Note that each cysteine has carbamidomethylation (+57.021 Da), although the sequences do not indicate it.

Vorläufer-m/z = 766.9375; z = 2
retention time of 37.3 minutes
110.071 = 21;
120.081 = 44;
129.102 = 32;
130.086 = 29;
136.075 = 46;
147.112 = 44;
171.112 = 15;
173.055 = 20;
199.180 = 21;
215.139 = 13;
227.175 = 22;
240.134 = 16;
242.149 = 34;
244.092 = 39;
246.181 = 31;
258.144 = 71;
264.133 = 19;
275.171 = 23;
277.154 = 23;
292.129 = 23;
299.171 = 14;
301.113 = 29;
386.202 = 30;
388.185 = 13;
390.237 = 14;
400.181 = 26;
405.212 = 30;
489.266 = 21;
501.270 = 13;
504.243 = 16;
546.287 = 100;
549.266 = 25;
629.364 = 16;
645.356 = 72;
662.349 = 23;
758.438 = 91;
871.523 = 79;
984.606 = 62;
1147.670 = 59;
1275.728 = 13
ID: SGIQYLILVGNEVK
Estimated confidence: very strong
Close rivals: none
PTMs: none; Molecular formula: C70H117N17O21; Theoretical neutral mass: 1531.8610 Da; Precursor mass error: -0.4 ppm; Intensity explained: 88%; Backbone bonds with an ion: 10 of 13; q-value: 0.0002; From protein: MurF, putative (COPRO5265_0672, B5Y8C3); Residues: 367-380; Organism: Coprothermobacter proteolyticus; Measured neutral mass: 1531.860 Da
Assigned peaks: 129.10 -> y1-H2O | 130.09 -> y1-NH3 | 136.08 -> imm. Y | 147.11 -> y1 | 171.11 -> int GI | 199.18 -> int LI-CO | 227.18 -> int LI | 240.13 -> b3-H2O | 242.15 -> int IQ | 244.09 -> int NE | 246.18 -> y2 | 258.14 -> b3 | 264.13 -> int QY-CO | 277.15 -> int YL | 292.13 -> int QY | 299.17 -> int GIQ | 301.11 -> int GNE | 386.20 -> b4 | 390.24 -> int YLI | 400.18 -> int VGNE | 405.21 -> int IQY | 489.27 -> y4 | 546.29 -> y5 | 549.27 -> b5 | 629.36 -> y11-H2O 2+ | 645.36 -> y6 | 662.35 -> b6 | 758.44 -> y7 | 871.52 -> y8 | 984.61 -> y9 | 1147.67 -> y10 | 1275.73 -> y11

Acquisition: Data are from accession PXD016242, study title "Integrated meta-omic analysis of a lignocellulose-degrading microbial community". Experimental condition: organism: SEM1b microbial consortium (Ruminiclostridium thermocellum, Coprothermobacter proteolyticus, Methanothermobacter thermautotrophicus and others); material: cells from culture; medium: spruce cellulose medium; time: 18 h. Enzyme used for proteolysis: trypsin. Note that the data were acquired on Q Exactive with HCD fragmentation.